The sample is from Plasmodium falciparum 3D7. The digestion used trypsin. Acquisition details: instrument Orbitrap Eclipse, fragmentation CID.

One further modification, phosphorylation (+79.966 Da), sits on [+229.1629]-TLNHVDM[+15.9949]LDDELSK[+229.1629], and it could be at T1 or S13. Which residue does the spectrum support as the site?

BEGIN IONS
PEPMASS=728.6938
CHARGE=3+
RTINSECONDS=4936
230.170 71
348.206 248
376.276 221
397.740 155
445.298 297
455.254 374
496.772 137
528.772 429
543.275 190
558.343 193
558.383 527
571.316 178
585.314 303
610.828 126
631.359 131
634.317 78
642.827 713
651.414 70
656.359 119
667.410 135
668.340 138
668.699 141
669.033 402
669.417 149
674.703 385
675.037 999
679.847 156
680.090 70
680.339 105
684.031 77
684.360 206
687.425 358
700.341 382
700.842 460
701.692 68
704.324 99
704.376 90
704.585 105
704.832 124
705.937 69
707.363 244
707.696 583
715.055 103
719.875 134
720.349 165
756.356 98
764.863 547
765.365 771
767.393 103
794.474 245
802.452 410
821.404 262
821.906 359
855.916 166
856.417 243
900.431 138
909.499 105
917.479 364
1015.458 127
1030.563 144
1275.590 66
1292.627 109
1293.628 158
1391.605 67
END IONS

It sits on S13: [+229.1629]-TLNHVDM[+15.9949]LDDELS[+79.9663]K[+229.1629]. Localization to S13 is in line with b7 2+ at 528.772, b9 2+ at 642.827 and b11 2+ at 764.863; localization to T1 is not.

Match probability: 99%
Fragment assignments:
y1: 376.276
y2: 543.275
y3: 656.359
y5: 900.431
y6: 1015.458
b3: 558.343
b4 2+: 348.206
b5: 794.474
b5 2+: 397.740
b6: 909.499
b6 2+: 455.254
b7 2+: 528.772
b8 2+: 585.314
b9 2+: 642.827
b10 2+: 700.341
b11 2+: 764.863
b12 2+: 821.404
y2-H3PO4: 445.298
y3-H3PO4: 558.383
y4-H3PO4: 687.425
y4-H2O: 767.393
y5-H3PO4: 802.452
y6-H3PO4: 917.479
y7-H3PO4: 1030.563
y9-H3PO4: 1292.627
y12-H3PO4 2+: 821.906
b9-NH3 2+: 634.317
b11-NH3 2+: 756.356
b13-H3PO4 2+: 855.916
p-CH4SO 3+: 707.363
tag ion: 230.170
b10 2+ isotope: 700.842
p-CH4SO 3+ isotope: 707.696
b11 2+ isotope: 765.365
b13-H3PO4 2+ isotope: 856.417
y9-H3PO4 isotope: 1293.628